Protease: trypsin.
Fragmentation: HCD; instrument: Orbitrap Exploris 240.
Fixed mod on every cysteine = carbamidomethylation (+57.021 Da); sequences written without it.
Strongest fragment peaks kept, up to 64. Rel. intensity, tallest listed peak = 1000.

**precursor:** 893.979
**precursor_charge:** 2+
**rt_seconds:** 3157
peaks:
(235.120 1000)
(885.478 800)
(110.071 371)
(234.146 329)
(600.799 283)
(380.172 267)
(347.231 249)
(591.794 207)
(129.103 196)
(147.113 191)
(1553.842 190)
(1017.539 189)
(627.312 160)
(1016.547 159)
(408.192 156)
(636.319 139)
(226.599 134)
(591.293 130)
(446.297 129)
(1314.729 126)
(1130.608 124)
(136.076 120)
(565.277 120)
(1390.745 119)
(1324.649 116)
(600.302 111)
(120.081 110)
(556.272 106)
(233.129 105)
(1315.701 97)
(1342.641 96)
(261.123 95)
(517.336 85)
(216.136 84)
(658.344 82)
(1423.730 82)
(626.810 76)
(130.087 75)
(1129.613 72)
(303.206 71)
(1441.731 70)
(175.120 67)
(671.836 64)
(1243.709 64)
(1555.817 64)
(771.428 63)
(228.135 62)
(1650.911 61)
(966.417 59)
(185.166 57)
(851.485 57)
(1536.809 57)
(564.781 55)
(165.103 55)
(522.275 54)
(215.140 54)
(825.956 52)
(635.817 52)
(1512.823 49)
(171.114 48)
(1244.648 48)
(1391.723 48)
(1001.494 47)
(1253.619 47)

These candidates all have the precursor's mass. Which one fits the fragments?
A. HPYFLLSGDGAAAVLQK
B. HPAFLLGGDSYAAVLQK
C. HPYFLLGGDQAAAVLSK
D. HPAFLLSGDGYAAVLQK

Option C.

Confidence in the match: 99%
Assignments:
110.071,H immonium
120.081,F immonium
129.103,y1-H2O
130.087,y1-NH3
136.076,Y immonium
147.113,y1
171.114,int. LG
216.136,y2-H2O
228.135,int. LGG
233.129,int. PY-CO
234.146,y2
235.120,b2
261.123,int. PY
347.231,y3
380.172,b3-H2O
408.192,int. PYF
446.297,y4
517.336,y5
556.272,b10-NH3²⁺
564.781,b10²⁺
591.293,b11-H2O²⁺
591.794,b11-NH3²⁺
600.302,b11²⁺
626.810,b12-H2O²⁺
627.312,b12-NH3²⁺
635.817,b12²⁺
658.344,b5
771.428,b6
885.478,b8
1016.547,y11
1129.613,y12
1253.619,b12-NH3
1324.649,b13-NH3
1423.730,b14-NH3
1536.809,b15-NH3
1553.842,b15